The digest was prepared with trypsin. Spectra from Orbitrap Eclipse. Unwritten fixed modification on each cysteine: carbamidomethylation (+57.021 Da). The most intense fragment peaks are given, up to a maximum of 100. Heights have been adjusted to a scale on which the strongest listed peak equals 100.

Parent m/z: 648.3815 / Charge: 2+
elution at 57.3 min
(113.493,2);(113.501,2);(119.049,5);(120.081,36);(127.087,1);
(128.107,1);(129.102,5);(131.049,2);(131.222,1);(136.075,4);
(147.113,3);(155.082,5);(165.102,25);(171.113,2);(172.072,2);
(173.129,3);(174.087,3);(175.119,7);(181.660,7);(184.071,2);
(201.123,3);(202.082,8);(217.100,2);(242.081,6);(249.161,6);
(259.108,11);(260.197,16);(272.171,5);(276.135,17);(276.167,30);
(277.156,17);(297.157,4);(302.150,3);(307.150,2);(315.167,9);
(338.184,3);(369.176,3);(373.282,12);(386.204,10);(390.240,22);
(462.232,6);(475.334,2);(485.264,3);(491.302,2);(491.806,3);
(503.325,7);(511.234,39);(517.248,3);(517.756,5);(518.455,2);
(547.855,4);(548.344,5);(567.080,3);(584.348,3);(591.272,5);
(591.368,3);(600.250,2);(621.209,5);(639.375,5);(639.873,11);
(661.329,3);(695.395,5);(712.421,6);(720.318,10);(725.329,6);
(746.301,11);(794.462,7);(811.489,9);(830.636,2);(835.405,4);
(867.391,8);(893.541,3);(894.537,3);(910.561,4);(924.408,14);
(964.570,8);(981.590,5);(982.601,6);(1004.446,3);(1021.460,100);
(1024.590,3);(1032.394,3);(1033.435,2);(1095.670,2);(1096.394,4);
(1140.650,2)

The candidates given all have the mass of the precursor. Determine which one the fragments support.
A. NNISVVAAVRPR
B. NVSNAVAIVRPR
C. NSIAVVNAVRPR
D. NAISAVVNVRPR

(C)
b and y ions with a match: 4 for A, 4 for B, 12 for C and 6 for D.

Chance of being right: 99%
Peak assignments: 175.119 [y1], 272.171 [y2], 712.421 [y6], 811.489 [y7], 910.561 [y8], 981.590 [y9], 491.302 [y9(2+)], 202.082 [b2], 315.167 [b3], 386.204 [b4], 584.348 [b6], 1024.590 [b10], 695.395 [y6-NH3], 794.462 [y7-NH3], 893.541 [y8-NH3], 964.570 [y9-NH3], 184.071 [b2-H2O], 297.157 [b3-H2O], 369.176 [b4-NH3], 174.087 [a2], 639.375 [p-H2O(2+)], 639.873 [p-NH3(2+)], 491.806 [y9(2+) M+1], 894.537 [y8-NH3 M+1], 982.601 [y9 M+1]
Another precursor seems to contribute: FQPGFEEADTR, 2+, precursor 648.80. Ions: 276.135 [b2], 276.167 [y2], 462.232 [y4], 591.272 [y5], 720.318 [y6], 867.391 [y7], 924.408 [y8], 1021.460 [y9]